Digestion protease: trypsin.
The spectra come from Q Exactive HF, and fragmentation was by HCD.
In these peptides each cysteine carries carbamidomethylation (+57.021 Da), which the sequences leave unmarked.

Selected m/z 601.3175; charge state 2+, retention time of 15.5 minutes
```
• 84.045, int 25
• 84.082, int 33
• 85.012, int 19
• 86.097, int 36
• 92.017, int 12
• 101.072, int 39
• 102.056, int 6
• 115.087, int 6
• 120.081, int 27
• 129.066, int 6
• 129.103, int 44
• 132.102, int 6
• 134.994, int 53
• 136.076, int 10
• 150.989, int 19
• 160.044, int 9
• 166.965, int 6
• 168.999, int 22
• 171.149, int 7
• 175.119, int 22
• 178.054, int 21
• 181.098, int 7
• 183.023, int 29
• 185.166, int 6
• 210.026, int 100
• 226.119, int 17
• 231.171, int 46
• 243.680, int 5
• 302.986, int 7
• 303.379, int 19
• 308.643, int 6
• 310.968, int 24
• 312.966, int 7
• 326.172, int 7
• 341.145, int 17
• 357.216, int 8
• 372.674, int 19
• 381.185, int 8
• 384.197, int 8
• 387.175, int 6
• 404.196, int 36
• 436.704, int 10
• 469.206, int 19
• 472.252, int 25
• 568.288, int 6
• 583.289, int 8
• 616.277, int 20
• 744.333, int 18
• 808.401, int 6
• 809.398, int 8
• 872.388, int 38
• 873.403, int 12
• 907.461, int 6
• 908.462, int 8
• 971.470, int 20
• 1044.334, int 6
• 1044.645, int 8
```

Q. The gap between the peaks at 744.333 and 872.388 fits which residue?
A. A gap of 128.055 fits glutamine (Q), residue mass 128.059.

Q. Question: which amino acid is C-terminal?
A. Leucine or isoleucine (L/I)

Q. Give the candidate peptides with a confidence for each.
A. KM[Oxidation]QPDQQVVI (confidence 0.99)

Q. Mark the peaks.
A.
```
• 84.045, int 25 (Imm-Q-NH3)
• 84.082, int 33 (Imm-K-NH3)
• 85.012, int 19 (?)
• 86.097, int 36 (Imm-L/I)
• 92.017, int 12 (?)
• 101.072, int 39 (Imm-Q)
• 102.056, int 6 (?)
• 115.087, int 6 (?)
• 120.081, int 27 (?)
• 129.066, int 6 (?)
• 129.103, int 44 (?)
• 132.102, int 6 (y1)
• 134.994, int 53 (?)
• 136.076, int 10 (?)
• 150.989, int 19 (?)
• 160.044, int 9 (?)
• 166.965, int 6 (?)
• 168.999, int 22 (?)
• 171.149, int 7 (?)
• 175.119, int 22 (?)
• 178.054, int 21 (?)
• 181.098, int 7 (?)
• 183.023, int 29 (?)
• 185.166, int 6 (?)
• 210.026, int 100 (?)
• 226.119, int 17 (?)
• 231.171, int 46 (y2)
• 243.680, int 5 (?)
• 302.986, int 7 (?)
• 303.379, int 19 (?)
• 308.643, int 6 (b5 2+)
• 310.968, int 24 (?)
• 312.966, int 7 (?)
• 326.172, int 7 (?)
• 341.145, int 17 (internal-QPD)
• 357.216, int 8 (?)
• 372.674, int 19 (b6 2+)
• 381.185, int 8 (?)
• 384.197, int 8 (?)
• 387.175, int 6 (b3-NH3)
• 404.196, int 36 (b3)
• 436.704, int 10 (b7 2+)
• 469.206, int 19 (internal-QPDQ)
• 472.252, int 25 (?)
• 568.288, int 6 (?)
• 583.289, int 8 (?)
• 616.277, int 20 (b5)
• 744.333, int 18 (b6)
• 808.401, int 6 (b7-CH4SO)
• 809.398, int 8 (?)
• 872.388, int 38 (b7)
• 873.403, int 12 (?)
• 907.461, int 6 (b8-CH4SO)
• 908.462, int 8 (?)
• 971.470, int 20 (b8)
• 1044.334, int 6 (?)
• 1044.645, int 8 (?)
```

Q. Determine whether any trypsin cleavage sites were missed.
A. 1; cleavage was missed after K1.

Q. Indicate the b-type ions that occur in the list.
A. b3, b5, b6, b7 and b8.